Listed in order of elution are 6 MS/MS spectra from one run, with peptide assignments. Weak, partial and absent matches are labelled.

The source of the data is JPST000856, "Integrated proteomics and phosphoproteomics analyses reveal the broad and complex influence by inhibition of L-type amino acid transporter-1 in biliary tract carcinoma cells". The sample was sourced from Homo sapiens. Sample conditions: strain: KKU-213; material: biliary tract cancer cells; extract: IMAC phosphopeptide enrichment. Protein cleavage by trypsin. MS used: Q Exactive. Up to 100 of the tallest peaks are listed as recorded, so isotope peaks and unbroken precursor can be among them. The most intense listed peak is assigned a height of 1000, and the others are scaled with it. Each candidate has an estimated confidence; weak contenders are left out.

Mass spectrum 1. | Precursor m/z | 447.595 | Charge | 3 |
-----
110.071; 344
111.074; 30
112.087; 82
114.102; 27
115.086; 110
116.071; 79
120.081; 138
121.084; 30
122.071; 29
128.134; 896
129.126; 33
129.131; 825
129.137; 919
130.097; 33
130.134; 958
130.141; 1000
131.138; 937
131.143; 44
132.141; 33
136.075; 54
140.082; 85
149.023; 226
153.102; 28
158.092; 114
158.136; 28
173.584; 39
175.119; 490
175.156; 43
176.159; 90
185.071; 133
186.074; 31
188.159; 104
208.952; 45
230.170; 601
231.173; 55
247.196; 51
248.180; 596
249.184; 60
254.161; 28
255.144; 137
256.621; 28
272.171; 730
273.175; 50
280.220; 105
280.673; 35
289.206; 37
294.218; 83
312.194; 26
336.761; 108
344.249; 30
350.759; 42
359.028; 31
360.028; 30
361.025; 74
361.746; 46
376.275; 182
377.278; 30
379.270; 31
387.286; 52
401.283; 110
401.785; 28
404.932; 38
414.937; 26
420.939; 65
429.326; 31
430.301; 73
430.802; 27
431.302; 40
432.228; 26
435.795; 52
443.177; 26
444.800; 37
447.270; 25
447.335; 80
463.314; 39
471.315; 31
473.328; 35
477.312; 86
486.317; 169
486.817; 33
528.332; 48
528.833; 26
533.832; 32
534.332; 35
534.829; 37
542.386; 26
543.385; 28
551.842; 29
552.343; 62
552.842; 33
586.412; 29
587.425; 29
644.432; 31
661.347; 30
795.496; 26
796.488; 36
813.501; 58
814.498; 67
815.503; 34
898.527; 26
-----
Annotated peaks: [(175.119, "y1"), (272.171, "y2"), (587.425, "b1"), (294.218, "b1++"), (350.759, "b2++"), (401.283, "b3++"), (444.800, "b4++"), (158.092, "y1-NH3"), (254.161, "y2-H2O"), (255.144, "y2-NH3"), (435.795, "b4-H2O++"), (486.317, "b5-H3PO4++"), (414.937, "p-H3PO4+++"), (112.087, "imm. R-NH3"), (230.170, "intact tag"), (128.134, "tag reporter"), (129.126, "tag reporter"), (129.131, "tag reporter"), (129.137, "tag reporter"), (130.134, "tag reporter"), (130.141, "tag reporter"), (131.138, "tag reporter"), (131.143, "tag reporter"), (132.141, "tag reporter M+1"), (231.173, "intact tag M+1"), (273.175, "y2 M+1"), (401.785, "b3++ M+1"), (486.817, "b5-H3PO4++ M+1")]
Sequences that fit:
  [TMT6plex]-K[TMT6plex]LTST[Phospho]PR: probable
  [TMT6plex]-K[TMT6plex]LTS[Phospho]TPR: unlikely
The doubt is over which residue is modified.
Matched intensity: 65%; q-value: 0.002; Precursor neutral mass: 1339.763 Da; Residues whose order the peaks leave open: none

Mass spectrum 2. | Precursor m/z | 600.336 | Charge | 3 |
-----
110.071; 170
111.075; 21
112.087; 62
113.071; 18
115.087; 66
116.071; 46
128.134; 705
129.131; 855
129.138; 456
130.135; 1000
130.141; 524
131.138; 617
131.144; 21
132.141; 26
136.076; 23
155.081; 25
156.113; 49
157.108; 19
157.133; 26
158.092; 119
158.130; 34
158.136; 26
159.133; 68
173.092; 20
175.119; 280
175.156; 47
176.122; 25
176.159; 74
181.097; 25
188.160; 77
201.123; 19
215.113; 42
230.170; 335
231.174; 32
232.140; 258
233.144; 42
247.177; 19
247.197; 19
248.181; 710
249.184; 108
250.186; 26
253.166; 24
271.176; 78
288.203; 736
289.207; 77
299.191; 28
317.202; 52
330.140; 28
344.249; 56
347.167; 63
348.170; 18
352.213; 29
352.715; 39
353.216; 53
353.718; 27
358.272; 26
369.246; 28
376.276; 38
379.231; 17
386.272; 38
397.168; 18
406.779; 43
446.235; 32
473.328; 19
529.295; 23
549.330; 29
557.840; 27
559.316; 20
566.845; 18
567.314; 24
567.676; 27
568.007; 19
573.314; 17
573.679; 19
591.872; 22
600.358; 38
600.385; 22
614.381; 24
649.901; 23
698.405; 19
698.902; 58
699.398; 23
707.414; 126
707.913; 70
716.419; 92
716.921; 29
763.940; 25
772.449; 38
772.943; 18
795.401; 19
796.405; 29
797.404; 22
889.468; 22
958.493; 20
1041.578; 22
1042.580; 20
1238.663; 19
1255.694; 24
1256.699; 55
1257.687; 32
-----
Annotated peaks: [(175.119, "y1"), (288.203, "y2"), (889.468, "y8"), (386.272, "b1"), (157.108, "y1-H2O"), (158.092, "y1-NH3"), (271.176, "y2-NH3"), (958.493, "y9-H3PO4"), (406.779, "b3-H3PO4++"), (557.840, "b6-H3PO4++"), (614.381, "b7-H3PO4++"), (649.901, "b8-H3PO4++"), (707.414, "b9-H3PO4++"), (567.676, "p-H3PO4+++"), (112.087, "imm. R-NH3"), (230.170, "intact tag"), (128.134, "tag reporter"), (129.131, "tag reporter"), (129.138, "tag reporter"), (130.135, "tag reporter"), (130.141, "tag reporter"), (131.138, "tag reporter"), (131.144, "tag reporter"), (132.141, "tag reporter M+1"), (176.122, "y1 M+1"), (231.174, "intact tag M+1"), (289.207, "y2 M+1"), (568.007, "p-H3PO4+++ M+1"), (707.913, "b9-H3PO4++ M+1")]
Sequences that fit:
  [TMT6plex]-RK[TMT6plex]S[Phospho]TSNLADLR: confident
Matched intensity: 65%; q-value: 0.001; Precursor neutral mass: 1797.986 Da; Residues whose order the peaks leave open: K2-S3, T4-D9

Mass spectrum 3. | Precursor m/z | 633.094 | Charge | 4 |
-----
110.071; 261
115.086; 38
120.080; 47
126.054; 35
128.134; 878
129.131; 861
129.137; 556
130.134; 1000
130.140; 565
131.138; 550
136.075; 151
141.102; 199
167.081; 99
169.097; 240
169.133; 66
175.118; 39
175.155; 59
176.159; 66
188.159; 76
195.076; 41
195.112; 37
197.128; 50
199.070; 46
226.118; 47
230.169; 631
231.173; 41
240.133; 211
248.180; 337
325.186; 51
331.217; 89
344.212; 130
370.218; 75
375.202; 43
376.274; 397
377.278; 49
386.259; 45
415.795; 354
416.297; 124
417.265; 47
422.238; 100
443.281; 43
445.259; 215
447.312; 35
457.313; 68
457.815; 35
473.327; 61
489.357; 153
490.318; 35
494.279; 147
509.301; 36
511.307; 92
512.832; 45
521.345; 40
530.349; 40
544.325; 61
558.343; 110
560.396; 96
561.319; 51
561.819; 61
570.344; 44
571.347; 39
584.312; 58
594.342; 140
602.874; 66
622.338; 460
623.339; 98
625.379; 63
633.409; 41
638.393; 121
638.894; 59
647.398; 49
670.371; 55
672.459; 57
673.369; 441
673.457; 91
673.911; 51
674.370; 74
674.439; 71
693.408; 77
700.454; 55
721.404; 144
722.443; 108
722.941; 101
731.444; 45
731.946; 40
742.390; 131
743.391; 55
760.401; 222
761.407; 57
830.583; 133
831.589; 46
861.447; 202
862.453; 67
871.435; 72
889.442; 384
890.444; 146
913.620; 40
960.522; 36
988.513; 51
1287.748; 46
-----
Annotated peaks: [(376.274, "y1"), (830.583, "y3"), (415.795, "y3++"), (344.212, "b1"), (445.259, "b2"), (558.343, "b3"), (673.369, "b4"), (760.401, "b5"), (889.442, "b6"), (988.513, "b7"), (913.620, "y4-H3PO4"), (457.313, "y4-H3PO4++"), (521.345, "y5-H3PO4++"), (561.819, "y5-NH3++"), (602.874, "y6-H3PO4++"), (638.393, "y7-H3PO4++"), (673.911, "y8-H3PO4++"), (722.443, "y9-H3PO4++"), (742.390, "b5-H2O"), (871.435, "b6-H2O"), (417.265, "a2"), (530.349, "a3"), (861.447, "a6"), (960.522, "a7"), (240.133, "int(PAA)"), (136.075, "imm. Y"), (230.169, "intact tag"), (128.134, "tag reporter"), (129.131, "tag reporter"), (129.137, "tag reporter"), (130.134, "tag reporter"), (130.140, "tag reporter"), (131.138, "tag reporter"), (231.173, "intact tag M+1"), (377.278, "y1 M+1"), (416.297, "y3++ M+1"), (457.815, "y4-H3PO4++ M+1"), (638.894, "y7-H3PO4++ M+1"), (674.370, "b4 M+1"), (722.941, "y9-H3PO4++ M+1"), (743.391, "b5-H2O M+1"), (761.407, "b5 M+1"), (831.589, "y3 M+1"), (862.453, "a6 M+1"), (890.444, "b6 M+1")]
Sequences that fit:
  [TMT6plex]-NTLDSEVPAAYQT[Phospho]PK[TMT6plex]K[TMT6plex]: confident
Matched intensity: 67%; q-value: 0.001; Precursor neutral mass: 2528.347 Da; Residues whose order the peaks leave open: P8-T13, P14-K15

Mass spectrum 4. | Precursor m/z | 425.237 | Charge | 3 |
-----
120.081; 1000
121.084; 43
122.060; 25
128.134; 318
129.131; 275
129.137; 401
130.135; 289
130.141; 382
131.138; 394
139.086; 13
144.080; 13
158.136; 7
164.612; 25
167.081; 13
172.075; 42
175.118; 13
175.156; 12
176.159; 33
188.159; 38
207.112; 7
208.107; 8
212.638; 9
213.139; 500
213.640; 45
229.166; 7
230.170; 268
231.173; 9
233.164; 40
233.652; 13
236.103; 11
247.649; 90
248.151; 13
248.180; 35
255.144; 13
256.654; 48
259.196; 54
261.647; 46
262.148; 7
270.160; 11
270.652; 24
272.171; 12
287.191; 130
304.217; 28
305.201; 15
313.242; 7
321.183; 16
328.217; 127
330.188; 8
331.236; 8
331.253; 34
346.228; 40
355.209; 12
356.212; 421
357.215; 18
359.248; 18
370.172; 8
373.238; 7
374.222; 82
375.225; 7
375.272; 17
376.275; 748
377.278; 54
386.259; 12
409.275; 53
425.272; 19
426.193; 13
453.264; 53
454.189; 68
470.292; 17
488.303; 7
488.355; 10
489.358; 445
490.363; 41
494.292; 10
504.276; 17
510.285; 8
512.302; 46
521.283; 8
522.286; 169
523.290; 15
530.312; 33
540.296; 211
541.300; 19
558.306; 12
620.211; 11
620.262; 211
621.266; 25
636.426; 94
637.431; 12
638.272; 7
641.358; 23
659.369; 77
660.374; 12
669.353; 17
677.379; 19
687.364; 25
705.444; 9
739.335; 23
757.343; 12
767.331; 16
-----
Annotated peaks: [(376.275, "y1"), (489.358, "y2"), (636.426, "y3"), (287.191, "b1"), (454.189, "b2"), (638.272, "b4"), (359.248, "y1-NH3"), (705.444, "y4-H2O"), (356.212, "b2-H3PO4"), (453.264, "b3-H3PO4"), (540.296, "b4-H3PO4"), (620.262, "b4-H2O"), (687.364, "b5-H3PO4"), (767.331, "b5-H2O"), (259.196, "a1"), (120.081, "imm. F"), (230.170, "intact tag"), (128.134, "tag reporter"), (129.131, "tag reporter"), (129.137, "tag reporter"), (130.135, "tag reporter"), (130.141, "tag reporter"), (131.138, "tag reporter"), (121.084, "imm. F M+1"), (231.173, "intact tag M+1"), (357.215, "b2-H3PO4 M+1"), (377.278, "y1 M+1"), (490.363, "y2 M+1"), (541.300, "b4-H3PO4 M+1"), (621.266, "b4-H2O M+1"), (637.431, "y3 M+1")]
Sequences that fit:
  [TMT6plex]-GS[Phospho]PSFLK[TMT6plex]: confident
Matched intensity: 73%; Precursor neutral mass: 1272.689 Da; Residues whose order the peaks leave open: P3-S4

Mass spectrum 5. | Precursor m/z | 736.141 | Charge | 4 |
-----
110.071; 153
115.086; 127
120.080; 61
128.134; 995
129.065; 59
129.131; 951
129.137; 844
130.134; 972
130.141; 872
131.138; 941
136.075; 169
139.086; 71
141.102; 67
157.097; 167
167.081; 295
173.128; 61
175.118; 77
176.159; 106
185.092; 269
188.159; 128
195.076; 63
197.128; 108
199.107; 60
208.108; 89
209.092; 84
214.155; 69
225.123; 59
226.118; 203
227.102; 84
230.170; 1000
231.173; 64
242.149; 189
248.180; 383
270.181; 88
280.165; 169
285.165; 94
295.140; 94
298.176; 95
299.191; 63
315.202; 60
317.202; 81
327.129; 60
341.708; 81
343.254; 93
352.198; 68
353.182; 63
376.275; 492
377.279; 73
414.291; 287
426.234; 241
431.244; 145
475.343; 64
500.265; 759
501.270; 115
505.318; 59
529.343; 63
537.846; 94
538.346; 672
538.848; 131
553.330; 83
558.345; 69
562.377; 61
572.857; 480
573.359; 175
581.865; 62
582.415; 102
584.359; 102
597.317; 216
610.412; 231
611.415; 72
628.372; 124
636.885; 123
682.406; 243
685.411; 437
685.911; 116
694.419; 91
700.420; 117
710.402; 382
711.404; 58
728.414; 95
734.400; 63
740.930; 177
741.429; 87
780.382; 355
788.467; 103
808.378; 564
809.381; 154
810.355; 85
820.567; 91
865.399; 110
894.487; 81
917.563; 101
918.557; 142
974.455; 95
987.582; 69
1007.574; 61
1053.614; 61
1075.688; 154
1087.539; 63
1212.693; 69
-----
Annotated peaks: [(376.275, "y1"), (820.567, "y3"), (1075.688, "y6"), (538.346, "y6++"), (734.400, "y9++"), (317.202, "b1"), (431.244, "b2"), (808.378, "b5"), (529.343, "y6-H2O++"), (572.857, "y7-H3PO4++"), (636.885, "y8-H3PO4++"), (685.411, "y9-H3PO4++"), (500.265, "b3-H3PO4"), (597.317, "b4-H3PO4"), (710.402, "b5-H3PO4"), (894.487, "b7-H3PO4"), (974.455, "b7-H2O"), (1007.574, "b8-H3PO4"), (1087.539, "b8-H2O"), (780.382, "a5"), (280.165, "int(LPS-H2O)"), (298.176, "int(LPS)"), (426.234, "int(PSIQ)"), (700.420, "int(PSASK[TMT6plex])"), (230.170, "intact tag"), (128.134, "tag reporter"), (129.131, "tag reporter"), (129.137, "tag reporter"), (130.134, "tag reporter"), (130.141, "tag reporter"), (131.138, "tag reporter"), (231.173, "intact tag M+1"), (377.279, "y1 M+1"), (501.270, "b3-H3PO4 M+1"), (538.848, "y6++ M+1"), (573.359, "y7-H3PO4++ M+1"), (685.911, "y9-H3PO4++ M+1"), (711.404, "b5-H3PO4 M+1"), (809.381, "b5 M+1")]
Sequences that fit:
  [TMT6plex]-SNS[Phospho]PLPSIQLQPQS[Phospho]PSASK[TMT6plex]K[TMT6plex]: confident
Matched intensity: 66%; Precursor neutral mass: 2940.535 Da; Residues whose order the peaks leave open: S3-L5, P6-Q11, P12-S14, P15-A17, S18-K19

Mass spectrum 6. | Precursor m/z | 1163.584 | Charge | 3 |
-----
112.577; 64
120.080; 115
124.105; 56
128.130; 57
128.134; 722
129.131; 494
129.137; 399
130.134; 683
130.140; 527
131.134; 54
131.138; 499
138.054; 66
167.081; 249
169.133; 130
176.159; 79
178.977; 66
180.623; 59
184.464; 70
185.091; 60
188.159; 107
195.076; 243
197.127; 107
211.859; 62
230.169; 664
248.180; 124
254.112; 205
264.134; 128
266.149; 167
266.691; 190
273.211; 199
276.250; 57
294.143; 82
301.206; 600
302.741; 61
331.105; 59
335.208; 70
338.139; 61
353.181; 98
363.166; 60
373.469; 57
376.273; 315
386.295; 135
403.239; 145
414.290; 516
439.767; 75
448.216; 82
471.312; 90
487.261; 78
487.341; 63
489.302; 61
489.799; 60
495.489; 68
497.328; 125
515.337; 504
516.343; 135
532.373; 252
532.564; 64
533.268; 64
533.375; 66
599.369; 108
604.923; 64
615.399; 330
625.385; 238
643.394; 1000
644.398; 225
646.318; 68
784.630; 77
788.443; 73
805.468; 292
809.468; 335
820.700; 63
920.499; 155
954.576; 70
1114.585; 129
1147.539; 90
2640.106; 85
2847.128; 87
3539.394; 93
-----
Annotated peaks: [(376.273, "y1"), (532.373, "y2"), (266.691, "y2++"), (805.468, "y5"), (403.239, "y5++"), (920.499, "y6"), (301.206, "b1"), (414.290, "b2"), (515.337, "b3"), (643.394, "b4"), (788.443, "y5-NH3"), (1147.539, "y8-NH3"), (497.328, "b3-H2O"), (625.385, "b4-H2O"), (809.468, "b6-H3PO4"), (273.211, "a1"), (386.295, "a2"), (487.341, "a3"), (615.399, "a4"), (167.081, "int(PS-H2O)"), (169.133, "int(PV-CO)"), (185.091, "int(PS)"), (197.127, "int(PV)"), (646.318, "int(PSSVQF)"), (120.080, "imm. F"), (230.169, "intact tag"), (128.130, "tag reporter"), (128.134, "tag reporter"), (129.131, "tag reporter"), (129.137, "tag reporter"), (130.134, "tag reporter"), (130.140, "tag reporter"), (131.134, "tag reporter"), (131.138, "tag reporter"), (516.343, "b3 M+1"), (533.375, "y2 M+1"), (644.398, "b4 M+1")]
Sequences that fit:
  [TMT6plex]-ALTQPS[Phospho]PVSTPSSVQFFLQEDDSADRK[TMT6plex]: likely
  [TMT6plex]-ALTQPSPVST[Phospho]PSSVQFFLQEDDSADRK[TMT6plex]: unlikely
The doubt is over which residue is modified.
Precursor neutral mass: 3487.730 Da